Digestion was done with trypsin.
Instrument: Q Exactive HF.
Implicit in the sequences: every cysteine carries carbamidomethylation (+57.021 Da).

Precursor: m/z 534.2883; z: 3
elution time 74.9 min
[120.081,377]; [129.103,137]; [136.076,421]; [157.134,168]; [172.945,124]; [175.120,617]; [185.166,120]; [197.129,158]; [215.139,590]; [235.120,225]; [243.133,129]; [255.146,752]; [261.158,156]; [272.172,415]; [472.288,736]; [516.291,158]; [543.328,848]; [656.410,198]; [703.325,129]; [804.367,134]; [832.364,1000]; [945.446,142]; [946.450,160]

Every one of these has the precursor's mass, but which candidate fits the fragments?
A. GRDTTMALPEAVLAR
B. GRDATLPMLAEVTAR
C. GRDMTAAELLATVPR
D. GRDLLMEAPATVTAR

Answer: C
Counting the matched b and y ions gives 1 for A, 1 for B, 8 for C and 1 for D.

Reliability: confident, 99%
Fragment matches: b8+ 832.364; y5+ 543.328; y2-NH3+ 255.146; y4+ 472.288; y1+ 175.120; internal-EL-CO 215.139; y2+ 272.172; y6+ 656.410; b9+ M+1 946.450; internal-VP 197.129; b9+ 945.446; a8+ 804.367; b7+ 703.325; internal-EL 243.133